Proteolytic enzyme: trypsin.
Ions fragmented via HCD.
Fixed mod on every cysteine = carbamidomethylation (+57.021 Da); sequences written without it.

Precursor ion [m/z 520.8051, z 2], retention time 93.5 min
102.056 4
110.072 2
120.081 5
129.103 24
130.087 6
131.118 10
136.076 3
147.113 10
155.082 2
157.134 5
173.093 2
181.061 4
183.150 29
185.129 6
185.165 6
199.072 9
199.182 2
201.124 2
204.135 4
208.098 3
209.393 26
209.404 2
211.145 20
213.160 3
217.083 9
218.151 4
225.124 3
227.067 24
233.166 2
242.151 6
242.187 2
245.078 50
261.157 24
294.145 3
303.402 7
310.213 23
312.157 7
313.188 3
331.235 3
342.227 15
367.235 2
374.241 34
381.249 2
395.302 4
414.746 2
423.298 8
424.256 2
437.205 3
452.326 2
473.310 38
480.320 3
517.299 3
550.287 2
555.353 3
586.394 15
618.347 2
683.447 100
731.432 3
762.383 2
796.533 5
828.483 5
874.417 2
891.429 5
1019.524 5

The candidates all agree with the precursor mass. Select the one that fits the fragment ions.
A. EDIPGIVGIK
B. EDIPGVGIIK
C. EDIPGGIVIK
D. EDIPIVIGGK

The answer is EDIPIVIGGK, option D. Looking at matched b and y ions, we get 6 for A, 6 for B, 6 for C and 10 for D.

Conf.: 0.99
Matched peaks: 683.45: y7, 245.08: b2, 473.31: y5, 374.24: y4, 183.15: int. IP-CO, 227.07: b2-H2O, 261.16: y3, 129.10: y1-H2O, 310.21: int. PIV, 211.15: int. IP, 586.39: y6, 342.23: y7++, 147.11: y1, 217.08: a2, 423.30: int. IPIV, 130.09: y1-NH3, 185.17: int. IV-CO, 796.53: y8, 102.06: a1, 204.14: y2, 480.32: int. PIVIG, 437.21: b4-H2O, 213.16: int. IV, 550.29: b5-H2O